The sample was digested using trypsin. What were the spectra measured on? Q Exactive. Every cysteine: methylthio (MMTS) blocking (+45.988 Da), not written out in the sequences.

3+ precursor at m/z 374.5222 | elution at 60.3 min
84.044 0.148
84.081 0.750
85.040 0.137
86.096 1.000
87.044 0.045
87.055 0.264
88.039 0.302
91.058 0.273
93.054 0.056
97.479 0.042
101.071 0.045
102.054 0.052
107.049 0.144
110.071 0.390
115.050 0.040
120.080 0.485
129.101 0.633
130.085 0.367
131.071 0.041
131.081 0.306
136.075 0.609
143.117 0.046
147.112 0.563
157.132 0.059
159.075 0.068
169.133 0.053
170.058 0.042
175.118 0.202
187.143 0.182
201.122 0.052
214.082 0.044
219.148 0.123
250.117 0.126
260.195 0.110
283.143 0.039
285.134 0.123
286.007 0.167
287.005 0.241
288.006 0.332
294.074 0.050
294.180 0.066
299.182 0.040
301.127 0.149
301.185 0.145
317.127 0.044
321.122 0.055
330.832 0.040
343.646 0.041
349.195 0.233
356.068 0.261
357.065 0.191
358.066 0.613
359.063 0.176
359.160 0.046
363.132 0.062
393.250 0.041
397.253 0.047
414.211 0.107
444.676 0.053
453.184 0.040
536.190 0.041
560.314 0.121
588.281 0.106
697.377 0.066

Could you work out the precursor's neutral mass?
It comes to 1120.545 Da, via (m/z − 1.00728) × 3.

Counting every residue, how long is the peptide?
It contains 8 residues.

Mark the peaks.
y1 at 147.112, y2 at 260.195, y3 at 397.253, y4 at 560.314, y5 at 697.377, y1-H2O at 129.101, y1-NH3 at 130.085, y6-NH3^2+ at 414.211, a1 at 87.055, a2 at 250.117, imm(K-NH3) at 84.081, imm(L/I) at 86.096, imm(H) at 110.071, imm(F) at 120.080, imm(Y) at 136.075

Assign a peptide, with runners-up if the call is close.
NYFHYHIK
Confidence: 99%